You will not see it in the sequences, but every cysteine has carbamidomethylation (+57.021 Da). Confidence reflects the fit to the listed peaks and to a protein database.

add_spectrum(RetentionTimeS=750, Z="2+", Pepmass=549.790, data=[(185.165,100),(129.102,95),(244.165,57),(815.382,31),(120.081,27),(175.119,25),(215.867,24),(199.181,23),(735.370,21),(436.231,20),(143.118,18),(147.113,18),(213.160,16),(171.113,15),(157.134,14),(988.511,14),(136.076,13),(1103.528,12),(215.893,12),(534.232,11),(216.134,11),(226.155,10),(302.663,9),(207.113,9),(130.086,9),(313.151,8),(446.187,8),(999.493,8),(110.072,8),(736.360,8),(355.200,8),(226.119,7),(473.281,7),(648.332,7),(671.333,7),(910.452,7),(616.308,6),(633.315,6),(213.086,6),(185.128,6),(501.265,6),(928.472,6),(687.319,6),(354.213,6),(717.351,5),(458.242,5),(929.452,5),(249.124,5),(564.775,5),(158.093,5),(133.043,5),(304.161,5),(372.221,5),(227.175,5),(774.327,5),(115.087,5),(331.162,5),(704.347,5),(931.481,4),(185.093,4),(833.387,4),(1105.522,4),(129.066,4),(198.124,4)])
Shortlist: {"VALE[-18.0106]ACVQAR": "85%"}
Modifications: dehydration on E4
Monoisotopic mass: 1097.5652 Da
Matched intensity: 17%
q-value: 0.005
Precursor neutral mass: 1097.565 Da
Assignments: 133.04 immonium C(cam), 143.12 a2, 158.09 y1-NH3, 171.11 b2, 175.12 y1, 473.28 y4, 633.32 y5, 687.32 y6-NH3, 704.35 y6, 815.38 y7, 910.45 y8-H2O, 928.47 y8, 999.49 y9

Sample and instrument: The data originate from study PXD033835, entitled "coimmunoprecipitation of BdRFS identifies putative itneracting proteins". The biological source of the sample is Brachypodium distachyon. Experimental condition: material: leaf; health: healthy; extract: co-immunoprecipitation eluate, in-gel trypsin digest. Cleavage enzyme: trypsin. The instrument in this experiment was Q Exactive HF; ions were fragmented by HCD.